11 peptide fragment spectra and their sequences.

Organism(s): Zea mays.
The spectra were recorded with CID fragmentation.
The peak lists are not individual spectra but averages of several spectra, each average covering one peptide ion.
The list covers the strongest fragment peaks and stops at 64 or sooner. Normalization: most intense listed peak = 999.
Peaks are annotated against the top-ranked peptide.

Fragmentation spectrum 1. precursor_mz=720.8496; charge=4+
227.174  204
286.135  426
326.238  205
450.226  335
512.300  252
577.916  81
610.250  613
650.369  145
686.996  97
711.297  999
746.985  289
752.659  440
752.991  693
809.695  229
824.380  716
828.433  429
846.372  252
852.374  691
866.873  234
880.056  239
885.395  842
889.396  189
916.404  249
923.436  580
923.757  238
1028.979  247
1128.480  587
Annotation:
  450.226 y4
  610.250 y5
  711.297 y6
  824.380 y7
  923.436 y8
  889.396 y15++
  1128.480 y19++
  752.659 y19+++
  852.374 y22+++
  885.395 y23+++
  227.174 b2
  326.238 b3
  512.300 b5
  1028.979 b18++
  286.135 internal VEG
  752.991 y19+++ iso1
Ranking:
1. LLVEGIPHEDHMNHTSFVLTC[+57.0215]TSSR (0.90)
PTMs: carbamidomethylation on C21
Molecular formula: C123H194N36O40S2
Calculated monoisotopic mass: 2879.3694 Da

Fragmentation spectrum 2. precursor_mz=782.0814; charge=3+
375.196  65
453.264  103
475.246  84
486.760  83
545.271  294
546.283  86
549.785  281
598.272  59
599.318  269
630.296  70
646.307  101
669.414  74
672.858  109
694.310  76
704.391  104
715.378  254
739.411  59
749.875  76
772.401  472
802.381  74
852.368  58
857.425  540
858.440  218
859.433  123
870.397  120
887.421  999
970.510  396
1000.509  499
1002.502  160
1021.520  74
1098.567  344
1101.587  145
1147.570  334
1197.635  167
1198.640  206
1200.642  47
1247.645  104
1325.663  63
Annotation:
  545.271 y4
  715.378 y6
  772.401 y7
  887.421 y8
  1000.509 y9
  1147.570 y10
  453.264 b4
  857.425 b8
  970.510 b9
  1098.567 b10
  1197.635 b11
  870.397 y8-NH3
  375.196 internal QVF
  475.246 internal VFLD
  646.307 internal PSGYIQ
  546.283 y4 iso1
  858.440 b8 iso1
  859.433 b8 iso2
  1198.640 b11 iso1
Ranking:
1. LPLEPSGYIQVFLDGGLNQQR (0.99)
PTMs: none
Molecular formula: C106H166N28O32
Calculated monoisotopic mass: 2343.2223 Da

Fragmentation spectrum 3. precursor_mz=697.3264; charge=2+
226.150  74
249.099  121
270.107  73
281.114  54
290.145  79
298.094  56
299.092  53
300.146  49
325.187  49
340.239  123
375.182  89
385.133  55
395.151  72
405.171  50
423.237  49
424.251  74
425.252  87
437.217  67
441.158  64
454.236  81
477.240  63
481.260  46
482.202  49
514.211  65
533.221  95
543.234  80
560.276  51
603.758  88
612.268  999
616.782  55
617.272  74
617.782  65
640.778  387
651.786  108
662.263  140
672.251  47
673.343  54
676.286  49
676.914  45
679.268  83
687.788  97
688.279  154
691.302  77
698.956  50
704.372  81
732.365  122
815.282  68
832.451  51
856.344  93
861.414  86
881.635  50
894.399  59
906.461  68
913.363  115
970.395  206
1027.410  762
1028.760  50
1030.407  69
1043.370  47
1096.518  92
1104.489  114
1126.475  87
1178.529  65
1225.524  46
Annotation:
  290.145 y2
  405.171 y3
  533.221 y4
  662.263 y5
  856.344 y7
  913.363 y8
  970.395 y9
  1027.410 y10
  514.211 y10++
  1126.475 y11
  612.268 y12++
  640.778 y13++
  424.251 b5
  481.260 b6
  732.365 b9
  861.414 b10
  1104.489 b12
  603.758 y12-NH3++
  704.372 a9
Ranking:
1. LGPVGGGGHEQDDR (0.99)
PTMs: none
Molecular formula: C56H88N20O22
Calculated monoisotopic mass: 1392.6382 Da

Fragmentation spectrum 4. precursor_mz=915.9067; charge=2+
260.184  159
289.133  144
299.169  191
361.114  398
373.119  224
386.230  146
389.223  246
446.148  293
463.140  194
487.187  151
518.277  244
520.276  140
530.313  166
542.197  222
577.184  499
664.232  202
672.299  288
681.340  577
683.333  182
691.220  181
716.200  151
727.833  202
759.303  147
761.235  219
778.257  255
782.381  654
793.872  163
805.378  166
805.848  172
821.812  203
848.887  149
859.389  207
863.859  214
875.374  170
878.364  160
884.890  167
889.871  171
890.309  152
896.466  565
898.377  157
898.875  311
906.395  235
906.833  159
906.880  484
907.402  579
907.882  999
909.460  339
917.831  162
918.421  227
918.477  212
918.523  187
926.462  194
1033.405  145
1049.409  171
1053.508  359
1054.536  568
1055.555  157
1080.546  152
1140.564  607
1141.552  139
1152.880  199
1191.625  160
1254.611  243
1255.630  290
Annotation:
  518.277 y4
  681.340 y5
  782.381 y6
  1140.564 y10
  1254.611 y11
  361.114 b3
  577.184 b5
  691.220 b6
  778.257 b7
  1049.409 b10
  761.235 b7-NH3
  906.880 precursor-H2O++
  446.148 internal DTDN
  463.140 internal MDTD
  1141.552 y10 iso1
  1255.630 y11 iso1
Ranking:
1. NMDTDNSGTITYEELK (0.90)
PTMs: none
Molecular formula: C75H119N19O32S
Calculated monoisotopic mass: 1829.7989 Da
Organism: Zea mays

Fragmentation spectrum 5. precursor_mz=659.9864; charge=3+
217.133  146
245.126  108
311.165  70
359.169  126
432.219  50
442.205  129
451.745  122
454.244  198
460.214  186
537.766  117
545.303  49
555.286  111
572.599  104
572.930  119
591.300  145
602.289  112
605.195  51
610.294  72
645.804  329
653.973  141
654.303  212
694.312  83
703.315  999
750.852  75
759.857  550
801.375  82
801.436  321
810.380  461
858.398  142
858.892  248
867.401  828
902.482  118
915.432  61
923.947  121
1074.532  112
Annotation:
  454.244 y4
  591.300 y5
  801.436 y7
  902.482 y8
  451.745 y8++
  1074.532 y10
  537.766 y10++
  602.289 y11++
  645.804 y12++
  703.315 y13++
  759.857 y14++
  810.380 y15++
  867.401 y16++
  923.947 y17++
  245.126 b2
  359.169 b3
  460.214 b4
  694.312 y13-H2O++
  750.852 y14-H2O++
  801.375 y15-H2O++
  858.892 y16-NH3++
  915.432 y17-NH3++
  442.205 b4-H2O
  555.286 b5-H2O
  217.133 a2
  432.219 a4
  653.973 precursor-H2O+++
  654.303 precursor-NH3+++
Ranking:
1. MLNTIDSEGDTPLHHAAR (0.99)
PTMs: none
Molecular formula: C82H132N26O29S
Calculated monoisotopic mass: 1976.9374 Da

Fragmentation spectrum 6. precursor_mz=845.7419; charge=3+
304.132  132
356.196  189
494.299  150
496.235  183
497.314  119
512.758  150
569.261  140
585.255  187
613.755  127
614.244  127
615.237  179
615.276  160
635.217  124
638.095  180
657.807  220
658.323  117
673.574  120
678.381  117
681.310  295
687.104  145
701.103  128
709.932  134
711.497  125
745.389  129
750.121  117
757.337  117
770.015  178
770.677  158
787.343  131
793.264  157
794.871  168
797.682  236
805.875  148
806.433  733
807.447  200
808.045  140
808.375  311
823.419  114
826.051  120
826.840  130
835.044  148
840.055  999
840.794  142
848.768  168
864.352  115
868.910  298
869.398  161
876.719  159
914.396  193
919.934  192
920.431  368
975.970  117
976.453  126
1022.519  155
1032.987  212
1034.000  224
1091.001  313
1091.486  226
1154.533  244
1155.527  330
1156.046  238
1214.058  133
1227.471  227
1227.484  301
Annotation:
  494.299 y4
  806.433 y7
  1022.519 y9
  868.910 y15++
  975.970 y17++
  1032.987 y18++
  1154.533 y20++
  770.015 y20+++
  808.045 y21+++
  356.196 b3
  585.255 b5
  757.337 b13++
  681.310 b6-NH3
  840.055 precursor-NH3+++
  807.447 y7 iso1
  808.375 y21+++ iso1
  869.398 y15++ iso1
Ranking:
1. LNQDNLTEDGHIYTDPSQPIHK (0.90)
PTMs: none
Molecular formula: C109H167N31O39
Calculated monoisotopic mass: 2534.2037 Da

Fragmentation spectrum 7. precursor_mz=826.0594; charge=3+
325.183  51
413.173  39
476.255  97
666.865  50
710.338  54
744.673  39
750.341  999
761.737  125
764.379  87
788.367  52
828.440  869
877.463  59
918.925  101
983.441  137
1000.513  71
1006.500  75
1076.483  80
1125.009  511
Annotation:
  476.255 y4
  764.379 y6
  877.463 y7
  1006.500 y8
  918.925 y15++
  983.441 y16++
  1076.483 y17++
  1125.009 y18++
  750.341 y18+++
  325.183 b3
  413.173 internal PWE
Ranking:
1. NLPWEC[+57.0215]AEEELVELC[+57.0215]KPFGR (0.90)
PTMs: carbamidomethylation on C6 and carbamidomethylation on C15
Molecular formula: C109H166N28O34S2
Calculated monoisotopic mass: 2475.1563 Da

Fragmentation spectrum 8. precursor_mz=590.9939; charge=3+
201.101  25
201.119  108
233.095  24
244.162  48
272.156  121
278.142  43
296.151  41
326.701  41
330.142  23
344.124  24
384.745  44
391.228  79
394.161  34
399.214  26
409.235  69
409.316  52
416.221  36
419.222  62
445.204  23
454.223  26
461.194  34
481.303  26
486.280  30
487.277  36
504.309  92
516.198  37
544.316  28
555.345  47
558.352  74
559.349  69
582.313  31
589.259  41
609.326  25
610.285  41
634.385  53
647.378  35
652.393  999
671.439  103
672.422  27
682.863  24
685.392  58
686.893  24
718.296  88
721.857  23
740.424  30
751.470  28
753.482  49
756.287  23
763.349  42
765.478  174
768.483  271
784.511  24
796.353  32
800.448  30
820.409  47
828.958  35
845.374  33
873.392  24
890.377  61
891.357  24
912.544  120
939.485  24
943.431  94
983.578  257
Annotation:
  558.352 y5
  671.439 y6
  768.483 y7
  384.745 y7++
  233.095 b2
  461.194 b4
  589.259 b5
  718.296 b6
  890.377 b8
  751.470 y7-NH3
  344.124 b3-H2O
Ranking:
1. MTEVQEATLPIILQGK (0.99)
PTMs: none
Molecular formula: C78H135N19O25S
Calculated monoisotopic mass: 1769.9597 Da

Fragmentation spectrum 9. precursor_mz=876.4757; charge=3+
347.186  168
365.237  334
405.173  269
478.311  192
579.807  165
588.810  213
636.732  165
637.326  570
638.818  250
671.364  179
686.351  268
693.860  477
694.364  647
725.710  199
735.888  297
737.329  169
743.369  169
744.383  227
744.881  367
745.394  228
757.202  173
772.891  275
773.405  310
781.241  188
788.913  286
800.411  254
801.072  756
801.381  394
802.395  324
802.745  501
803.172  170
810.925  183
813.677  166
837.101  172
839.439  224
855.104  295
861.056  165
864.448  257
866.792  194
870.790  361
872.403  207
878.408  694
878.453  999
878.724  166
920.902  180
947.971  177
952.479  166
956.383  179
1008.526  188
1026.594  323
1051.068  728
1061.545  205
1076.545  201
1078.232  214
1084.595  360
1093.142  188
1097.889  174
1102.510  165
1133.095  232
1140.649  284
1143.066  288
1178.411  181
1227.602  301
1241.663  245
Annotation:
  1026.594 y10
  1241.663 y13
  801.072 y22+++
  579.807 b9++
  637.326 b10++
  693.860 b11++
  744.383 b12++
  772.891 b13++
  878.453 b16++
  870.790 precursor-NH3+++
  694.364 b11++ iso1
  744.881 b12++ iso1
  745.394 b12++ iso2
  773.405 b13++ iso1
Ranking:
1. LIHLHLYMHDITGGPGQTAVQVVK (0.90)
PTMs: none
Molecular formula: C119H191N33O32S
Calculated monoisotopic mass: 2626.4054 Da

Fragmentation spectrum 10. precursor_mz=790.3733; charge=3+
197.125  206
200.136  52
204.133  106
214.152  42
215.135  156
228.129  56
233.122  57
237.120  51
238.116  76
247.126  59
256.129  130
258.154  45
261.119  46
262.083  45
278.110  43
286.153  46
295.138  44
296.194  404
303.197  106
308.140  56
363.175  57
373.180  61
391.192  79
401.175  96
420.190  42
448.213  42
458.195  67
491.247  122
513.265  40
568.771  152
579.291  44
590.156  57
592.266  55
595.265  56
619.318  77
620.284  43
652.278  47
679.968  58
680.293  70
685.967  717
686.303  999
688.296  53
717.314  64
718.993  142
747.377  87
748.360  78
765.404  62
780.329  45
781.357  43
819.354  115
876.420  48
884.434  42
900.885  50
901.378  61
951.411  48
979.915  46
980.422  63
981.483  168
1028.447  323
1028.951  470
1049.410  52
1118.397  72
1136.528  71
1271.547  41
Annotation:
  204.133 y2
  303.197 y3
  619.318 y7
  747.377 y8
  884.434 y9
  981.483 y10
  717.314 y13++
  819.354 y15++
  900.885 y16++
  951.411 y17++
  979.915 y18++
  1028.447 y19++
  685.967 y19+++
  718.993 y20+++
  215.135 b2
  197.125 b2-H2O
  296.194 b3-H2O
  238.116 internal PGT-H2O
  256.129 internal PGT
  363.175 internal PHQ
  420.190 internal PHQG
  686.303 y19+++ iso1
  901.378 y16++ iso1
  980.422 y18++ iso1
  1028.951 y19++ iso1
Ranking:
1. LTVPGTYGFYC[+57.0215]EPHQGAGMVGK (0.99)
PTMs: carbamidomethylation on C11
Molecular formula: C106H157N27O31S2
Calculated monoisotopic mass: 2368.0980 Da

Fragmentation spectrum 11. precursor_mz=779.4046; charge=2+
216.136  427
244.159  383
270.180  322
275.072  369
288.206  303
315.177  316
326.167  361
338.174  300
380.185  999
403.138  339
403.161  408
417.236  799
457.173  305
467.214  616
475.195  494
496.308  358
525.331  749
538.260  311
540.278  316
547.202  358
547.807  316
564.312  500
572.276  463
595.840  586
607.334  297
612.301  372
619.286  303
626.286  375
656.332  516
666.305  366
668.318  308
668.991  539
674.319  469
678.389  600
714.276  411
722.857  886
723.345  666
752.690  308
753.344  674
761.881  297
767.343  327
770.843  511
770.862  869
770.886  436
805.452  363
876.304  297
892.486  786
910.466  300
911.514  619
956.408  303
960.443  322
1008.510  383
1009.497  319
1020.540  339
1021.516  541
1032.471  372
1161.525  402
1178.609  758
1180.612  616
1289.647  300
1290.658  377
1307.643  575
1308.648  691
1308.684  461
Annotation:
  288.206 y2
  417.236 y3
  564.312 y4
  805.452 y6
  892.486 y7
  1020.540 y8
  1178.609 y10
  1307.643 y11
  722.857 y12++
  380.185 b3
  467.214 b4
  538.260 b5
  666.305 b6
  753.344 b7
  1289.647 y11-H2O
  1290.658 y11-NH3
  770.886 precursor-NH3++
  1308.648 y11 iso1
Ranking:
1. LHESAQSQLFELR (0.99)
PTMs: none
Molecular formula: C68H108N20O22
Calculated monoisotopic mass: 1556.7947 Da